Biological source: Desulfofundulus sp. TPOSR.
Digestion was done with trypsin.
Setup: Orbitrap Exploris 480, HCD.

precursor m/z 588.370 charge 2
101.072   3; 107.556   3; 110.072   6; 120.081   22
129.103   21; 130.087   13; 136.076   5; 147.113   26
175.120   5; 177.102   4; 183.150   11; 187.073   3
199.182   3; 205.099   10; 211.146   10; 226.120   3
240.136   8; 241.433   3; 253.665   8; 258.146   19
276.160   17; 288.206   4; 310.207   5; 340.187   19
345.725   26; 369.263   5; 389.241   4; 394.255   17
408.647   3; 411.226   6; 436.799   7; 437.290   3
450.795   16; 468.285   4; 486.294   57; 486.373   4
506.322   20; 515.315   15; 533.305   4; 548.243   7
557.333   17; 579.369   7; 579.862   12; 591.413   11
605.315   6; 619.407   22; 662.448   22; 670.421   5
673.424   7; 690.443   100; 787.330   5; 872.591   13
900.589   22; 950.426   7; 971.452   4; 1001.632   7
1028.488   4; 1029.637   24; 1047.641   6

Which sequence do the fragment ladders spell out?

The neutral mass is 1174.725 Da for the 2+ precursor at m/z 588.370.

y series, reading in from the C-terminus, initial value water plus a proton (19.018):
y1 147.113: +128.095 = K
y2 276.160: +129.047 = E
y3 389.241: +113.081 = L/I
y4 486.294: +97.053 = P
y5 557.333: +71.039 = A
y6 670.421: +113.088 = L/I
Intact peptide (MH+) less the final y ion: 505.31 = an open gap

b series, N-terminal residue first, counted from a proton (1.007):
b? 369.263: +368.256 = an open gap
b? 506.322: +137.059 = H
b? 619.407: +113.085 = L/I
b? 690.443: +71.036 = A
b? 900.589: +210.146 = a gap (could be L/I + P, in either order)
Last b ion to whole peptide (MH+, less water): 257.13 = a gap (could be A + W, or E + K, or R + T, in either order)

These steps get as far as <gap 368.256>HLAPLEK, leaving the gaps open. L = Leu or Ile.

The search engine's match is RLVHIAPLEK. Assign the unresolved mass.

- RLV: calculated 368.254, observed 368.256
The whole peptide comes to 1174.719 Da, against 1174.725 measured.

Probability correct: 99%
Marked peaks: 110.072 -> Imm-H; 129.103 -> y1-H2O; 130.087 -> y1-NH3; 147.113 -> y1; 183.150 -> int PL-CO; 211.146 -> int PL; 258.146 -> y2-H2O; 276.160 -> y2; 310.207 -> b5 2+; 340.187 -> int PLE; 345.725 -> b6 2+; 369.263 -> b3; 389.241 -> y3; 394.255 -> b7 2+; 411.226 -> int APLE; 450.795 -> b8 2+; 468.285 -> y4-H2O; 486.294 -> y4; 506.322 -> b4; 515.315 -> b9 2+; 557.333 -> y5; 579.369 -> parent-H2O 2+; 579.862 -> parent-NH3 2+; 591.413 -> a5; 619.407 -> b5; 662.448 -> a6; 670.421 -> y6; 673.424 -> b6-NH3; 690.443 -> b6; 872.591 -> a8; 900.589 -> b8